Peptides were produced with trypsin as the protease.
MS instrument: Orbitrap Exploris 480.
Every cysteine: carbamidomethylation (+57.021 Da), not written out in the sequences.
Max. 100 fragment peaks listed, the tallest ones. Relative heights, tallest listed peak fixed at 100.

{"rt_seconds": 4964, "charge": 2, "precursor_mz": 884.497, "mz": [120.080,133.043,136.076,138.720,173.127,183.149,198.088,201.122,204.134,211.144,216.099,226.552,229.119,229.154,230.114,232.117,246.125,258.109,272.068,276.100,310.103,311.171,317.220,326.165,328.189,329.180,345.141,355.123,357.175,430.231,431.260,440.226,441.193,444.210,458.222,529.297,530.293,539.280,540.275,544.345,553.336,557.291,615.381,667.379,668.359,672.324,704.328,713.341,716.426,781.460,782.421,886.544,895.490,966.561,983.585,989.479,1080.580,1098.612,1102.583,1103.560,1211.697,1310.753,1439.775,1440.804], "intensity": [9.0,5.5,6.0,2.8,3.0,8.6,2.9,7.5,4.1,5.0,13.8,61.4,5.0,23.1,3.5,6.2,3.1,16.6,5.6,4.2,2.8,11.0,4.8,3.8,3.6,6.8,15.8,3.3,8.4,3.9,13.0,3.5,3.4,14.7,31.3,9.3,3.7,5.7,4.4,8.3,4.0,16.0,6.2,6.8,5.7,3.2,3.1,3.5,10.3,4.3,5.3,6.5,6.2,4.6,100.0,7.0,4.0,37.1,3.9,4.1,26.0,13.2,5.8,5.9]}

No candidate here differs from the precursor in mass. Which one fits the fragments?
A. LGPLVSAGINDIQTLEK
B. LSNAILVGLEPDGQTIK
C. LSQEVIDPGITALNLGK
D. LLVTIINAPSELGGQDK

(C)

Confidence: very strong
Peak assignments: {"204.134": "y2", "317.220": "y3", "431.260": "y4", "544.345": "y5", "615.381": "y6", "716.426": "y7", "886.544": "y9", "983.585": "y10", "1098.612": "y11", "1211.697": "y12", "1310.753": "y13", "201.122": "b2", "329.180": "b3", "458.222": "b4", "557.291": "b5", "966.561": "y10-NH3", "311.171": "b3-H2O", "441.193": "b4-NH3", "539.280": "b5-H2O", "173.127": "a2", "430.231": "a4", "529.297": "a5", "198.088": "internal SQ-H2O", "216.099": "internal SQ", "229.119": "internal EV", "230.114": "internal QE-CO", "258.109": "internal QE", "328.189": "internal VID", "345.141": "internal SQE", "357.175": "internal QEV", "444.210": "internal SQEV", "553.336": "internal PGITAL"}